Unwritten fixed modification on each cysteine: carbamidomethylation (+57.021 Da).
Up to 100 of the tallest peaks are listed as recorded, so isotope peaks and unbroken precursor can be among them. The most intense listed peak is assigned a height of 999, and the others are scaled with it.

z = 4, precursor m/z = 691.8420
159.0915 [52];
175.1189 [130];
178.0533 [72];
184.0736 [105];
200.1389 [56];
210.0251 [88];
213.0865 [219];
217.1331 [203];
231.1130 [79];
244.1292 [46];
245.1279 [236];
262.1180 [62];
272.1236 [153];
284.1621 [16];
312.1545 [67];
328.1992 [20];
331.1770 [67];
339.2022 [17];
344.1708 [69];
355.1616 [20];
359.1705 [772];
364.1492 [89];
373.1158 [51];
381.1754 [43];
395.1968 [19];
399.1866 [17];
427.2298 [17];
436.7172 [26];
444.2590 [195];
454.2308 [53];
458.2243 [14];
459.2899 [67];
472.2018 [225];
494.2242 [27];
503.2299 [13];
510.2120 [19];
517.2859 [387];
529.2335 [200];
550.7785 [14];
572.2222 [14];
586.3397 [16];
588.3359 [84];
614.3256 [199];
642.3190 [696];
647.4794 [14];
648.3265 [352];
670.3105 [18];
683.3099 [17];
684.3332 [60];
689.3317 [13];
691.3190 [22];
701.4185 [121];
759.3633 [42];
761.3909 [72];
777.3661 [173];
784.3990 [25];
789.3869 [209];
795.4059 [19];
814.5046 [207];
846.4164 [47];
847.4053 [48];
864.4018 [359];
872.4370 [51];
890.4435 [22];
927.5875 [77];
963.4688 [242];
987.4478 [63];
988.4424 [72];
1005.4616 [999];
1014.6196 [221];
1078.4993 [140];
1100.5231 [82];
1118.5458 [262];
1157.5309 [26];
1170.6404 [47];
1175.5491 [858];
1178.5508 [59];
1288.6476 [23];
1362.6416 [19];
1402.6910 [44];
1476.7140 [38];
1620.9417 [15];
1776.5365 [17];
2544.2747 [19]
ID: RAEDGIFTDIPFNIPDVSEMGVWR (confidence 0.99)
Molecular formula: C124H186N32O38S
Calculated monoisotopic mass: 2763.3327 Da
Explained intensity: 75%
Cleavages seen: 16 of 23
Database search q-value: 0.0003
Protein's organism: Salmo salar
Neutral mass: 2763.339 Da
Order taken from the database: R1-G5, P11-F12, G21-W23
Fragment assignments: [(159.0915, "imm W"), (175.1189, "y1"), (213.0865, "PD internal"), (217.1331, "PF-CO internal"), (245.1279, "PF internal"), (262.1180, "FN internal"), (312.1545, "PDV internal"), (344.1708, "y2-NH3"), (359.1705, "PFN internal"), (364.1492, "FTD internal"), (395.1968, "b7²⁺"), (399.1866, "PDVS internal"), (436.7172, "b8-H2O²⁺"), (494.2242, "b9-H2O²⁺"), (503.2299, "b9²⁺"), (517.2859, "y4"), (529.2335, "b5"), (550.7785, "b10-H2O²⁺"), (614.3256, "a6"), (642.3190, "b6"), (648.3265, "y5"), (684.3332, "PFNIPD internal"), (759.3633, "y6-H2O"), (761.3909, "a7"), (777.3661, "y6"), (789.3869, "b7"), (795.4059, "b14²⁺"), (864.4018, "y7"), (872.4370, "b8-H2O"), (890.4435, "b8"), (963.4688, "y8"), (987.4478, "b9-H2O"), (988.4424, "b9-NH3"), (1005.4616, "b9"), (1078.4993, "y9"), (1100.5231, "b10-H2O"), (1118.5458, "b10"), (1157.5309, "y10-H2O"), (1175.5491, "y10"), (1288.6476, "y11"), (1402.6910, "y12"), (1476.7140, "b13")]

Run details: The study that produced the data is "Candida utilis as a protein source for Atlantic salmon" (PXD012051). Sample origin: Salmo salar. Sample conditions: material: blood plasma. The peptides result from digestion with trypsin. The peptides were measured on Q Exactive.